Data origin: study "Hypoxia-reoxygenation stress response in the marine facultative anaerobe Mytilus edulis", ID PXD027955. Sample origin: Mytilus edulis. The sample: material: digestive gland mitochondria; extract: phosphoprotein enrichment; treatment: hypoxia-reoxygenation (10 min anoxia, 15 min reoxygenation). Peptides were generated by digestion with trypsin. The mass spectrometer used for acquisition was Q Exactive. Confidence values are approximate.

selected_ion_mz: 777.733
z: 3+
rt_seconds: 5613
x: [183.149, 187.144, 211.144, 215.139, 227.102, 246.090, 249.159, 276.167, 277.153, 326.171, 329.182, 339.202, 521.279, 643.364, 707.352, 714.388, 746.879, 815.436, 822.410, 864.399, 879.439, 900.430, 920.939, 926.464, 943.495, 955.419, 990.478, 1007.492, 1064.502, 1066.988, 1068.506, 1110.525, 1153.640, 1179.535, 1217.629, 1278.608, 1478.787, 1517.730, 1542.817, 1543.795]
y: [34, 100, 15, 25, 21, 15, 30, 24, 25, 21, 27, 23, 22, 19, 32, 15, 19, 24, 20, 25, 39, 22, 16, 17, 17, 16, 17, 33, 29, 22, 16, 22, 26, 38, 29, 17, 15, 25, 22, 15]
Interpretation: TINMNSKPEVPLQTAWM[+15.9949]NLK (high)
Chemical formula: C102H167N27O31S2
Calculated mass: 2330.1763 Da
Explained intensity: 48%
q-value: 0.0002
Precursor neutral mass: 2330.177 Da
Residues whose order the peaks leave open: T1-I2, M4-K7, P8-V10, P11-L12, T14-A15, M17-K20
Explained peaks: a2 (187.14), y7 (879.44), y8 (1007.49), y5 (707.35), y10 (1217.63), b3 (329.18), y10-CH4SO (1153.64), b2 (215.14), y7-CH4SO (815.44), PLQ internal (339.20), y4 (521.28), y13 (1542.82), PEV internal (326.17), y8-CH4SO (943.50), y8-NH3 (990.48), y6-CH4SO (714.39)